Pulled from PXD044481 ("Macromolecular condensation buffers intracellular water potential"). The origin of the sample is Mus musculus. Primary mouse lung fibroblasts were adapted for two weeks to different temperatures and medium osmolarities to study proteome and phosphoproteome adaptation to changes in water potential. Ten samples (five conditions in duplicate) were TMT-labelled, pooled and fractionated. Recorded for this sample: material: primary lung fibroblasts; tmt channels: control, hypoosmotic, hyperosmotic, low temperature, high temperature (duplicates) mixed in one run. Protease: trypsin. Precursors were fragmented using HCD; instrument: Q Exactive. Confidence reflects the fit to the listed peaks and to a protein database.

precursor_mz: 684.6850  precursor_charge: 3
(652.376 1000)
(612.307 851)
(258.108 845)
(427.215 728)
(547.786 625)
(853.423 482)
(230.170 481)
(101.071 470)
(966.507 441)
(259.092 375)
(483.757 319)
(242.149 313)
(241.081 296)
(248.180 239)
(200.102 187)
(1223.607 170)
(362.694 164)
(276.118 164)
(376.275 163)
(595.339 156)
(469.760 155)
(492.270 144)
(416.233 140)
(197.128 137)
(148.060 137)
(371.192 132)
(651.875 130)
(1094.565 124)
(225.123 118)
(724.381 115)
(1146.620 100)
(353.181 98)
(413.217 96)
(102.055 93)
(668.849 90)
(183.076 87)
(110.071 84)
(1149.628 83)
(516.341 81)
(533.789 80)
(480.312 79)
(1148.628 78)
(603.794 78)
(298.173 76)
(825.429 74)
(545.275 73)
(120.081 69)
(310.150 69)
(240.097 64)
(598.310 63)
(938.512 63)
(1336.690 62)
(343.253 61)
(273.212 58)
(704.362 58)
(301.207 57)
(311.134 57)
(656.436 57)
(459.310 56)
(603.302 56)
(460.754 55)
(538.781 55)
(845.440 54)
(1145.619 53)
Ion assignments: {"imm Q": 101.071, "imm E": 102.055, "imm H": 110.071, "y1": 148.060, "int. QA": 200.102, "whole tag": 230.170, "int. IQ": 242.149, "y2-H2O": 258.108, "y2-NH3": 259.092, "y2": 276.118, "b3^2": 298.173, "b1": 343.253, "b4^2": 362.694, "y3-H2O": 371.192, "b5^2": 427.215, "b2": 480.312, "b6^2": 483.757, "b7-H2O^2": 538.781, "b7^2": 547.786, "b3": 595.339, "b8-H2O^2": 603.302, "b8-NH3^2": 603.794, "b8^2": 612.307, "b9^2": 668.849, "b4": 724.381, "a5": 825.429, "b5": 853.423, "a6": 938.512, "b6": 966.507, "b7": 1094.565, "b8": 1223.607, "b9": 1336.690}
Likeliest peptide: [TMT6plex]-LHDEEIQELQAQIQE
Probability correct: 99%
Mods: a TMT 6/10/11-plex tag on the N-terminus; Chemical formula: C85[13C]4H143N22[15N]O32; Mass error: -2.1 ppm; Intensity explained: 67%; Bond coverage: 11 of 14; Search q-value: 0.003; Taxon: Mus musculus; Observed mass: 2051.033 Da